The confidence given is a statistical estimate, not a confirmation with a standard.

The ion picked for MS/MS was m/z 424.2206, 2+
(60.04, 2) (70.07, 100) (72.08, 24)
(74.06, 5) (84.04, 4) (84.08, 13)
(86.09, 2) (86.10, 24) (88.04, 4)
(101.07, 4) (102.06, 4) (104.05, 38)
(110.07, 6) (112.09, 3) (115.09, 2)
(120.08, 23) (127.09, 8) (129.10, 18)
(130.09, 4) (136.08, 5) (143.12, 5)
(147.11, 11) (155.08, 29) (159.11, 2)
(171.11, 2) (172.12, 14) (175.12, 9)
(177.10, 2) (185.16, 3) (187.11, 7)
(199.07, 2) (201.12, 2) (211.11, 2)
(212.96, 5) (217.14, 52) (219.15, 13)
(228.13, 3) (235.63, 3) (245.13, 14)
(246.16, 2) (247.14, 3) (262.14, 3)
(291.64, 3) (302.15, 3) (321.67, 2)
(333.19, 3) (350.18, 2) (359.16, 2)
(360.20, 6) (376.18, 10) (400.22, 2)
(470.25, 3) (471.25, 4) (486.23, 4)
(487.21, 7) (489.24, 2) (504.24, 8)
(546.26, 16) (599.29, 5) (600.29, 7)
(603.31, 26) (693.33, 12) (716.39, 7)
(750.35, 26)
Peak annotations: y1 +K at 147.11; y2 +D at 262.14; y3 +N at 376.18; y4 +Q at 504.24; y5 +V at 603.31; y6 +L at 716.39; b2 +ML at 245.13; y1-H2O at 129.10; y1-NH3 at 130.09; y3-NH3 at 359.16; y4-H2O at 486.23; y4-NH3 at 487.21; y6-NH3++ at 350.18; a2 at 217.14; immonium V at 72.08; immonium Q-NH3 at 84.04; immonium K-NH3 at 84.08; immonium L/I at 86.10; immonium D at 88.04; immonium Q at 101.07; immonium M at 104.05
Best candidate: MLVQNDK
Confidence: very high, 99%
Precursor mass error: -0.3 ppm
Explained intensity: 44%
Source protein: medium-chain acyl-CoA ligase (ACSM3, F1MES1)
Protein positions: 332-338
Neutral mass: 846.427 Da

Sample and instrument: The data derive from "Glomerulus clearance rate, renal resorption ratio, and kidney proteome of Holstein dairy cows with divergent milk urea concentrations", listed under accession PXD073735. The origin of the sample is Bos taurus. Experimental condition: strain: German Holstein; material: kidney cortex and medulla; medium: total mixed ration, 15% crude protein. Peptides were generated by digestion with trypsin. The mass spectrometer was Q Exactive HF.